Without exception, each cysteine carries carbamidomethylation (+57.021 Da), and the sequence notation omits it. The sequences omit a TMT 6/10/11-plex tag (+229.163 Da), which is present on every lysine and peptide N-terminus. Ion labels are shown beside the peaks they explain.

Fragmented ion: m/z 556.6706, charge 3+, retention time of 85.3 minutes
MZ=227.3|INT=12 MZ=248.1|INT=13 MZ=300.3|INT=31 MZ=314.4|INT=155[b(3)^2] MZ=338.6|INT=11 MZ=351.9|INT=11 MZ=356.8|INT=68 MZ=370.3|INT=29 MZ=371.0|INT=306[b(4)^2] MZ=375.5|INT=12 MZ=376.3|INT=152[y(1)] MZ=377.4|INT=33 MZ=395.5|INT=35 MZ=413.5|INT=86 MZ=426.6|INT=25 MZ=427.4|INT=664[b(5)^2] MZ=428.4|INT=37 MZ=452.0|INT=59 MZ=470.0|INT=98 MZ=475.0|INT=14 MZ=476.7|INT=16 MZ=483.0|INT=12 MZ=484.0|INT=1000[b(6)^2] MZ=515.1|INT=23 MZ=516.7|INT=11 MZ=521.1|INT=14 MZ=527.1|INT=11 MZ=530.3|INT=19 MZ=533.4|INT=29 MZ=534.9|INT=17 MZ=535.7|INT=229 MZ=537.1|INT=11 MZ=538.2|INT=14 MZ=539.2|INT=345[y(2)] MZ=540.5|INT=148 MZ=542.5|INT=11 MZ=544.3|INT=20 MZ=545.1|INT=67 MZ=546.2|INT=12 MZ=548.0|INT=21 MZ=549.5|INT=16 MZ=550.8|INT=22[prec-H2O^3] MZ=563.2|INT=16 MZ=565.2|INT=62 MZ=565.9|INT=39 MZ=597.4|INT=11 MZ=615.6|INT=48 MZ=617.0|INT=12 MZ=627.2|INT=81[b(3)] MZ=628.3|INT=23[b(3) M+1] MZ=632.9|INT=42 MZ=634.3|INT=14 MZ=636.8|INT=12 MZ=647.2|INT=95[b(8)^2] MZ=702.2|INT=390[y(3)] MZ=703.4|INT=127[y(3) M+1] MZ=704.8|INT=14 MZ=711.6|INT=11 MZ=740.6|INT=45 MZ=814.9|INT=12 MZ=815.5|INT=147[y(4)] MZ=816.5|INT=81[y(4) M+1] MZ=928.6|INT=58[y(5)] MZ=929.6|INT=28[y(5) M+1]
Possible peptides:
1) M(ox)IHILLYYK (confidence 0.99)
PTMs: oxidation on M1
Calculated mass: 1666.9886 Da
Precursor mass error: +0.8 ppm
Cleavages seen: 6 of 8
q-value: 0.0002
From protein: 26S proteasome non-ATPase regulatory subunit 10 (PSMD10, O75832)
Residues: 154-162
Protein's organism: Homo sapiens
Neutral mass: 1666.990 Da
Stretches of unproven order: M1-H3

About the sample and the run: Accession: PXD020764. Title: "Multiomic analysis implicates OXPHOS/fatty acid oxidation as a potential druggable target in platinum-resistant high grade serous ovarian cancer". Organism: Homo sapiens. Sample conditions: material: cells; health: high grade serous ovarian cancer; extract: acetyl-lysine peptide enrichment (acetylome); multiplexed conditions: cell line pairs (platinum-sensitive and resistant), carboplatin 8 h, 24 h or vehicle, plus bridge channel. Digestion protease: trypsin. Which instrument and fragmentation? Orbitrap Fusion and CID. Expect fragment mass errors of up to 0.5 m/z.